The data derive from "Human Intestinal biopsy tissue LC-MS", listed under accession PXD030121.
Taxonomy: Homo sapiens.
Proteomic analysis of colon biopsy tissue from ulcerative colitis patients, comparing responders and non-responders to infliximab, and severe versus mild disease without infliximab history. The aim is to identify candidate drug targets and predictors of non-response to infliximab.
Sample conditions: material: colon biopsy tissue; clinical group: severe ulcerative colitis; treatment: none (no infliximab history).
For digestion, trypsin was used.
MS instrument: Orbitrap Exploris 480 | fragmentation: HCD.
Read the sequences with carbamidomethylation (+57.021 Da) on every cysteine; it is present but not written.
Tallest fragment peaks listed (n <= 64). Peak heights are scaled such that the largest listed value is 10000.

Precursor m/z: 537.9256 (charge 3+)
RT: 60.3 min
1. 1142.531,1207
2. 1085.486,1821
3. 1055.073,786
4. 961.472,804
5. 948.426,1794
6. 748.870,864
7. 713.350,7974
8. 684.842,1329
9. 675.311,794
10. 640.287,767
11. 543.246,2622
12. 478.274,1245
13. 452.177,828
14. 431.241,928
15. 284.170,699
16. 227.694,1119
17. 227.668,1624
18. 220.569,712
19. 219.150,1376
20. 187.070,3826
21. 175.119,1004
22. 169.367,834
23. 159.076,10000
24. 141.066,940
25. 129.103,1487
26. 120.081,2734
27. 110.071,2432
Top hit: DAGGLIHCIEDFHK (confidence 0.99)
Mods: only the fixed ones
Theoretical neutral mass: 1610.7511 Da
Mass error: +2.4 ppm
Share of listed intensity explained: 75%
Bond coverage: 8 of 13
From protein: Lipoma-preferred partner (LPP, Q93052)
Location: 517-530
Observed mass: 1610.755 Da
Order not fixed by the main ion series: G4-I6, C8-I9, E10-D11, H13-K14
Interpreted peaks: y2 at 284.170 | y3 at 431.241 | y5 at 675.311 | y7 at 948.426 | y8 at 1085.486 | y8++ at 543.246 | y11++ at 684.842 | y12++ at 713.350 | y13++ at 748.870 | b2 at 187.070 | y1-H2O at 129.103 | a2 at 159.076 | imm. H at 110.071 | imm. F at 120.081